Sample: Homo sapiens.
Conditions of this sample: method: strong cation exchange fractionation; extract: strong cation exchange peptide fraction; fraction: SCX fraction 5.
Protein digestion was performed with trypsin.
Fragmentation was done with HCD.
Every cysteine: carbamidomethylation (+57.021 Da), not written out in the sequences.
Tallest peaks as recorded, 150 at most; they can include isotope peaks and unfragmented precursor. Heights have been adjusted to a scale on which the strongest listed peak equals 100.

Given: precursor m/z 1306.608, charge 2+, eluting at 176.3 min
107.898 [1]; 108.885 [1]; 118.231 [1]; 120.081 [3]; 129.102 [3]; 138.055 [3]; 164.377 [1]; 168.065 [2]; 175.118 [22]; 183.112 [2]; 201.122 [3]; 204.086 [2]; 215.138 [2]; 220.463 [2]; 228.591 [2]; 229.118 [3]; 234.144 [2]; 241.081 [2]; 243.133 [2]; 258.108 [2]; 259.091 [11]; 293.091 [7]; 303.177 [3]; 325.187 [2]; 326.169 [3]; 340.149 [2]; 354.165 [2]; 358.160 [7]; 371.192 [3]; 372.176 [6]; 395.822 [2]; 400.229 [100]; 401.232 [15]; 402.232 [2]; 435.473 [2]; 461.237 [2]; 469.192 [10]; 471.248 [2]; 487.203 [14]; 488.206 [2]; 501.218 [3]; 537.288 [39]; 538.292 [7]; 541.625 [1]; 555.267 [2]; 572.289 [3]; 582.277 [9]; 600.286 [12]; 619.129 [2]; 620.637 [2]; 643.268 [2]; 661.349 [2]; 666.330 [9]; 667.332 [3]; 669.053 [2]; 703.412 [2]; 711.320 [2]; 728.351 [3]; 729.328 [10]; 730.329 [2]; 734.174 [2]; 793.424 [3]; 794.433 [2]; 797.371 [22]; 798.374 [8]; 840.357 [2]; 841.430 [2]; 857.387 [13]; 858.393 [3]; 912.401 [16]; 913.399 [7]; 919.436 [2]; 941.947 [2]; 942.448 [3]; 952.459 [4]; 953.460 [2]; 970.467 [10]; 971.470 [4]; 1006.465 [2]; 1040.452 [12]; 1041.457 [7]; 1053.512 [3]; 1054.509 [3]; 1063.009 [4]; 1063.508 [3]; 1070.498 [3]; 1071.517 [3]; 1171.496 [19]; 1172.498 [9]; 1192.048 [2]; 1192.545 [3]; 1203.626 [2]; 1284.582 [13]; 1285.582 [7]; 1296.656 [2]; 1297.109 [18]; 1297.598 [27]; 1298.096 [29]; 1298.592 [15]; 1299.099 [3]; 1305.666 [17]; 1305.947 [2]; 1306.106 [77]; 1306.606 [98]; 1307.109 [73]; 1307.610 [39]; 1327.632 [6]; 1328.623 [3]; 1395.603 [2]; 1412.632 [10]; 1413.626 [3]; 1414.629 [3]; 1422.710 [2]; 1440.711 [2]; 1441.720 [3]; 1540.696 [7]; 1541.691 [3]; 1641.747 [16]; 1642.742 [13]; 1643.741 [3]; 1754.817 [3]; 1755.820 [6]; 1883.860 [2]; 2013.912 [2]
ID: EVEELEQLTQQLMQDMEHPQR picked at isotope +1
ID confidence: high
Modified residues: none
Intensity explained: 83%
Source protein: Zyxin (ZYX, Q15942)
Taxon: Homo sapiens
Precursor neutral mass: 2611.201 Da (M+1 peak)
Residues whose order the peaks leave open: E1-V2
Fragment matches: 175.118 is y1 | 201.122 is a2 | 215.138 is int(LT) | 229.118 is b2 | 241.081 is int(EE-18) | 243.133 is int(EL) | 258.108 is int(EQ) | 259.091 is int(EE) | 303.177 is y2 | 340.149 is b3-18 | 354.165 is int(EEL-18) | 358.160 is b3 | 371.192 is int(LEQ) | 372.176 is int(EEL) | 400.229 is y3 | 401.232 is y3 13C | 402.232 is y3 13C2 | 469.192 is b4-18 | 487.203 is b4 | 488.206 is b4 13C | 501.218 is int(EELE) | 537.288 is y4 | 538.292 is y4 13C | 572.289 is a5 | 582.277 is b5-18 | 600.286 is b5 | 666.330 is y5 | 667.332 is y5 13C | 711.320 is b6-18 | 729.328 is b6 | 730.329 is b6 13C | 797.371 is y6 | 798.374 is y6 13C | 840.357 is b7-17 | 857.387 is b7 | 858.393 is b7 13C | 912.401 is y7 | 913.399 is y7 13C | 941.947 is y15^2 | 942.448 is y15^2 13C | 952.459 is b8-18 | 953.460 is b8-18 13C | 970.467 is b8 | 971.470 is b8 13C | 1006.465 is y16^2 | 1040.452 is y8 | 1041.457 is y8 13C | 1053.512 is b9-18 | 1054.509 is b9-18 13C | 1063.009 is y17^2 | 1063.508 is y17^2 13C | 1071.517 is b9 | 1171.496 is y9 | 1172.498 is y9 13C | 1192.048 is y19^2 | 1192.545 is y19^2 13C | 1284.582 is y10 | 1285.582 is y10 13C | 1297.109 is prec-18^2 | 1306.106 is prec^2 | 1306.606 is prec^2 13C | 1307.109 is prec^2 13C2 | 1307.610 is prec^2 13C3 | 1327.632 is b11 | 1395.603 is y11-17 | 1412.632 is y11 | 1413.626 is y11 13C | 1414.629 is y11 13C2 | 1422.710 is b12-18 | 1440.711 is b12 | 1441.720 is b12 13C | 1540.696 is y12 | 1541.691 is y12 13C | 1641.747 is y13 | 1642.742 is y13 13C | 1643.741 is y13 13C2 | 1754.817 is y14 | 1755.820 is y14 13C